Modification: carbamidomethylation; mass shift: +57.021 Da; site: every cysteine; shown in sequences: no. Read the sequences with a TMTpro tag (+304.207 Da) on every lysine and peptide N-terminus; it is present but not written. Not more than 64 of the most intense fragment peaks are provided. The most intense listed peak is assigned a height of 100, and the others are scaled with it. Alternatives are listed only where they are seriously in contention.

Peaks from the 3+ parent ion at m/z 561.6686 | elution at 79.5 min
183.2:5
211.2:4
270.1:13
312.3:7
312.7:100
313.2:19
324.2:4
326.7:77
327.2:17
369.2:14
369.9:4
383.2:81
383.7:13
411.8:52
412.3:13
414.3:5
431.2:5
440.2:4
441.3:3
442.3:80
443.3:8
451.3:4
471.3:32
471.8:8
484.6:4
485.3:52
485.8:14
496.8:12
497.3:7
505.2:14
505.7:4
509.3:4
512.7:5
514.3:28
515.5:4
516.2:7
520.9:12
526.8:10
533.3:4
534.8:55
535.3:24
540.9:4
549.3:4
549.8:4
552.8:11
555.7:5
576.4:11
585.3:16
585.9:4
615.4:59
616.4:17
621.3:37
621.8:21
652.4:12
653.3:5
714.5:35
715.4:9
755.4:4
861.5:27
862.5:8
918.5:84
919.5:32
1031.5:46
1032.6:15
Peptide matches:
- HPLIGFVTPLER (0.99)
Precursor mass error: -0.0 ppm
Explained intensity: 68%
Taxon: Streptomyces formicae
Observed mass: 1681.984 Da
Residues whose order the peaks leave open: P9-R12
Ion assignments:
270.1 b2++
326.7 b3++
383.2 b4++
411.8 b5++
414.3 a1
431.2 y7++
442.3 b1
443.3 b1 iso1
485.3 b6++
497.3 y4-NH3
514.3 y4
515.5 y4 iso1
516.2 y9++
534.8 b7++
576.4 b8-H2O++
585.3 b8++
615.4 y5
616.4 y5 iso1
621.3 y11++
652.4 b3
653.3 b3 iso1
714.5 y6
715.4 y6 iso1
861.5 y7
862.5 y7 iso1
918.5 y8
919.5 y8 iso1
1031.5 y9
1032.6 y9 iso1

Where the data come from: Sample: Streptomyces formicae. The sample: material: whole-cell biomass; medium: SFM agar; time: 5 days growth. Cleavage enzyme: trypsin. MS/MS on Orbitrap Eclipse, fragmentation by CID. MS2 resolution: low (0.5 m/z tolerance).